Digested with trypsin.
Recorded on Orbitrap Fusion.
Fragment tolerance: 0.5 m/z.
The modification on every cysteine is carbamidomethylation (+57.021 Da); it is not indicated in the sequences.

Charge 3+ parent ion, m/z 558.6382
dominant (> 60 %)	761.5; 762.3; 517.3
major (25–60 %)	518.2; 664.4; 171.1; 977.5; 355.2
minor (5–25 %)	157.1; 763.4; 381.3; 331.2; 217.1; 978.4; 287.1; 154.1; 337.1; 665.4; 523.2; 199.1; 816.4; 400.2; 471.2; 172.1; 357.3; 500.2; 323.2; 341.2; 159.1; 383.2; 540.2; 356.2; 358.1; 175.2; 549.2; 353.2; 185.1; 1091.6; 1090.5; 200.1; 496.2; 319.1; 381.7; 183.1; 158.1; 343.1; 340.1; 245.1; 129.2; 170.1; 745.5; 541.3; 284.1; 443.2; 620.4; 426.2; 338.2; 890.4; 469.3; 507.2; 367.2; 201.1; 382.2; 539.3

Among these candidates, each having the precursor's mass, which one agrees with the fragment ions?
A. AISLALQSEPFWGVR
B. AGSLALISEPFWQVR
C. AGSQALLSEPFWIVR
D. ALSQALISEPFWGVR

D, which is ALSQALISEPFWGVR. Matched b and y ions by option: 10 for A, 3 for B, 4 for C and 13 for D.

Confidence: secure
Ions assigned: y6 761.5 | y4 517.3 | y5 664.4 | y8 977.5 | y6^2+ 381.3 | y3 331.2 | y8 iso1 978.4 | y5 iso1 665.4 | b4 400.2 | b5 471.2 | y4-NH3 500.2 | imm W 159.1 | y1 175.2 | b2 185.1 | y9 1090.5 | y13^2+ 745.5 | a5 443.2 | y7 890.4